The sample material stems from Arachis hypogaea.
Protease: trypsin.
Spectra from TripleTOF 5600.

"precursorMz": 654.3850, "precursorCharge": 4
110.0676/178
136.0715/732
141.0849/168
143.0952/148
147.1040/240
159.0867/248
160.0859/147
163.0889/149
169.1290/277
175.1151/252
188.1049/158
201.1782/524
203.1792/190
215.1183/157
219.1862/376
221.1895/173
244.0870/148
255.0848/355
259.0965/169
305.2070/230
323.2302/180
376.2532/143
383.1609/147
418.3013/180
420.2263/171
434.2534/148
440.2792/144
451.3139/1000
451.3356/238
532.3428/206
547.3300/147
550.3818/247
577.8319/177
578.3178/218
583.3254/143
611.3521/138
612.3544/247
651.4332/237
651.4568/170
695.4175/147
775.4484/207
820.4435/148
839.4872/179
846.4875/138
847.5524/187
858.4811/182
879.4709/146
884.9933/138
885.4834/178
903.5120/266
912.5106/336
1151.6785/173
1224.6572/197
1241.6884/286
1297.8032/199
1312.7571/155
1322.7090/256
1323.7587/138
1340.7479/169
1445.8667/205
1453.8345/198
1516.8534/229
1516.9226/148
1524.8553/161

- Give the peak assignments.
  y1 at 451.3139, y2 at 550.3818, y3 at 651.4332, y5 at 847.5524, b1 at 434.2534, b2 at 547.3300, b4 at 775.4484, b5 at 912.5106, b7++ at 577.8319, b8 at 1241.6884, b9 at 1340.7479, b10 at 1453.8345, b11 at 1524.8553, b9-H2O at 1322.7090

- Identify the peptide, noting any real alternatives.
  {"(itraq8)-ELLDHLESVLANEPVTVK(itraq8)": "firm"}

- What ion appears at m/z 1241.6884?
  The peak at m/z 1241.6884 is the ion b8, which here means the first 8 residues (ELLDHLES), charge 1+.